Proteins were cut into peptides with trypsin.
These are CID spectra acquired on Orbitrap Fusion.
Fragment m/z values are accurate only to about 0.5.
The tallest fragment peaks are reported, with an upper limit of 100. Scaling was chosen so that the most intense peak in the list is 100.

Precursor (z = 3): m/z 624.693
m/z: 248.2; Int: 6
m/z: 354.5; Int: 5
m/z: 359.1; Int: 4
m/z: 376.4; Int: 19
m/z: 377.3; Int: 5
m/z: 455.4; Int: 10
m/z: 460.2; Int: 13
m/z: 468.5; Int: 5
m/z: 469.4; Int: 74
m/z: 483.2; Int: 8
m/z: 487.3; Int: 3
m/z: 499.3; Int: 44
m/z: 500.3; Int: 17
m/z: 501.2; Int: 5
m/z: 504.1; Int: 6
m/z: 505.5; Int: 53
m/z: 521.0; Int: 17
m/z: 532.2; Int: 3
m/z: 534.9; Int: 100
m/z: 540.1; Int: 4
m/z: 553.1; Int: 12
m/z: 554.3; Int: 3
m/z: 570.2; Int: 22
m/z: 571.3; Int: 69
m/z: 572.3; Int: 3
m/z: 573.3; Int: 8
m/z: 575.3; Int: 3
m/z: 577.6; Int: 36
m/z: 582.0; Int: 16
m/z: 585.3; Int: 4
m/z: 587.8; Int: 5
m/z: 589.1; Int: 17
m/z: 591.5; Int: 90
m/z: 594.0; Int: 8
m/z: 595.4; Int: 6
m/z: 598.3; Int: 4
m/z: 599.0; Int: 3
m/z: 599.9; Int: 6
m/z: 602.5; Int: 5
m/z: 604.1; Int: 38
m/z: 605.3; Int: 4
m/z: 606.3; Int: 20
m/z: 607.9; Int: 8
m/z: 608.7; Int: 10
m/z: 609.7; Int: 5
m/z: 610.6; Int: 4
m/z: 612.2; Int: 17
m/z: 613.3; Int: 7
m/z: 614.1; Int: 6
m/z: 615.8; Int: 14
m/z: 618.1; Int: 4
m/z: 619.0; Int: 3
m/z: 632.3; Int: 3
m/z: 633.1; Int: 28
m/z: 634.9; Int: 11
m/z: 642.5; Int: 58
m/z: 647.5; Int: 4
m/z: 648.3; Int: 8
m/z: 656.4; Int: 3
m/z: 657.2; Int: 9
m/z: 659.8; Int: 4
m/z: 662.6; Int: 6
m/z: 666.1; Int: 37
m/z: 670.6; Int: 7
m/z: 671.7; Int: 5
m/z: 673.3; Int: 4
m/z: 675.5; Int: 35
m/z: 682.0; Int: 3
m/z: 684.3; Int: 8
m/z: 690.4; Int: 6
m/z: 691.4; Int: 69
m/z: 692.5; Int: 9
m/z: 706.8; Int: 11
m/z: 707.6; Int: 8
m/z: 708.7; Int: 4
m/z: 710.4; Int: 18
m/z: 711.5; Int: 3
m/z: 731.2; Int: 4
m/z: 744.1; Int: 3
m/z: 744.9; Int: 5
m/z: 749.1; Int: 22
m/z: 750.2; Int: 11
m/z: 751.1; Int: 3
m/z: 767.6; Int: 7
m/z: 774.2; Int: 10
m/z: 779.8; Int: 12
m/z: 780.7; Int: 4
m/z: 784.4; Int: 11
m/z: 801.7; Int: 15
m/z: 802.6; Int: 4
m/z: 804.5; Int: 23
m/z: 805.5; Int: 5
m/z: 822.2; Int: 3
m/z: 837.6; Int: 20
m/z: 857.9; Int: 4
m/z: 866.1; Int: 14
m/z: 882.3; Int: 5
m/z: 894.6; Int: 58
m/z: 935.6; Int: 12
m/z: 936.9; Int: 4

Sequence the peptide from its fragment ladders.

The precursor at m/z 624.693 with charge 3+ has a neutral mass of 1871.057 Da.

y series, C-terminal end first, starting from the mass of water plus a proton (19.018):
y1 376.4: +357.4 = K(+229.16)
y2 505.5: +129.1 = E
y3 604.1: +98.6 = V
y4 691.4: +87.3 = S
y5 804.5: +113.1 = L/I
y6 935.6: +131.1 = M
Gap between the last y ion and the whole peptide (MH+): 936.5 = a stretch of undetermined residues

b series from the N-terminal end, starting value H+ (1.007):
b2 460.2: +459.2 = a gap, perhaps D + D, or E + T, or M + V, after taking off the terminal +229.16
b3 573.3: +113.1 = L/I
b4 710.4: +137.1 = H

The complement of y 935.6 lies 227.1 from b 710.4: a gap, perhaps A + R, or L/I + N, or Q + V

These steps get as far as [459.2 Da]LH[227.1 Da]MLSVEK[TMT6plex], leaving the gaps open. I and L are not distinguished.

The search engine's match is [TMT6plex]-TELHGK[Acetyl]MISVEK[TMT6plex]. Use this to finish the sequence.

459.2 Da is [TMT6plex]-TE, whose residues add up to 459.253.
227.1 Da is GK[Acetyl], whose residues add up to 227.127.
Calculated mass 1871.059 Da; observed 1871.057 Da.

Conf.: 0.99
Matched peaks: {"376.4": "y1", "505.5": "y2", "604.1": "y3", "691.4": "y4", "804.5": "y5", "935.6": "y6", "582.0": "y8++", "706.8": "y10++", "460.2": "b2", "573.3": "b3", "710.4": "b4", "469.4": "b6++", "534.9": "b7++", "591.5": "b8++", "634.9": "b9++", "684.3": "b10++", "749.1": "b11++", "675.5": "b10-H2O++", "377.3": "y1 isotope", "605.3": "y3 isotope", "692.5": "y4 isotope", "711.5": "b4 isotope", "805.5": "y5 isotope"}